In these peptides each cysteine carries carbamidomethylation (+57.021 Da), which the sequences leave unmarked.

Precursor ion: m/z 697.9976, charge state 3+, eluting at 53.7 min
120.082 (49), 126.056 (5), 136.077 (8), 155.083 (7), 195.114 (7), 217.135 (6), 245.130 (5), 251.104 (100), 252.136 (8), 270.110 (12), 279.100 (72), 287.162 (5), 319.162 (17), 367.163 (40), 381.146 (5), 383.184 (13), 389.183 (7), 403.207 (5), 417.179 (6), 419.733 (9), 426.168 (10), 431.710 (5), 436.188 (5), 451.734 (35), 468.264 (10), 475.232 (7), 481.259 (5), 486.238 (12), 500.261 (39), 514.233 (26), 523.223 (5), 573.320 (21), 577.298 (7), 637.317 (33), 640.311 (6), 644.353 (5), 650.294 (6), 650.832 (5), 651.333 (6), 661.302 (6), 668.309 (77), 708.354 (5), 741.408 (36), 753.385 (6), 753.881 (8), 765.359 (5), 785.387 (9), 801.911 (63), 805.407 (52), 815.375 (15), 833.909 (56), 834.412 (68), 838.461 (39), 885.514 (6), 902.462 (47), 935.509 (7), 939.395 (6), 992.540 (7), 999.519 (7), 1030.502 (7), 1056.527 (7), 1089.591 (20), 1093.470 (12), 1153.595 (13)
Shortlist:
1. DYFPPGDFPGPPPAPFAM(+15.99)R, 99%
Modifications: oxidation on M18
Formula: C100H134N22O26S
Monoisotopic mass: 2090.9560 Da
Precursor mass error: +7.1 ppm
Protein match: Melanoma inhibitory activity protein 2 (MIA2, Q96PC5)
Protein's organism: Homo sapiens
Precursor neutral mass: 2090.971 Da
Annotation: a2 = 251.104; b2 = 279.100; y16++ isotope = 834.412; y16-CH4SO++ = 801.911; y16++ = 833.909; y7 = 805.407; imm(F) = 120.082; y8 = 902.462; internal PPGD = 367.163; y9++ = 500.261; y8-CH4SO = 838.461; y7-CH4SO = 741.408; y8++ = 451.734; y5 = 637.317; internal PPGDF = 514.233; y5-CH4SO = 573.320; y11-CH4SO = 1089.591; y5++ = 319.162; y11 = 1153.595; internal PGD = 270.110; b10 = 1093.470; b3 = 426.168; y9-CH4SO++ = 468.264; y8-CH4SO++ = 419.733; y15++ = 785.387; imm(Y) = 136.077; y15-CH4SO++ isotope = 753.881; internal PPG = 252.136; y9 = 999.519; y11++ = 577.298; internal PG = 155.083; y10 = 1056.527; y9-CH4SO = 935.509; internal PP = 195.114; y10-CH4SO = 992.540; internal PGDF = 417.179; internal FP-CO = 217.135; y15-CH4SO++ = 753.385; b8 = 939.395; y12++ isotope = 651.333; internal FP = 245.130; y6 = 708.354; y12++ = 650.832; b4 = 523.223; y7++ = 403.207; y5-CH4SO++ = 287.162; y6-CH4SO = 644.353

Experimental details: Origin (species): Homo sapiens. Proteolytic enzyme: trypsin. Peptides were fragmented with HCD.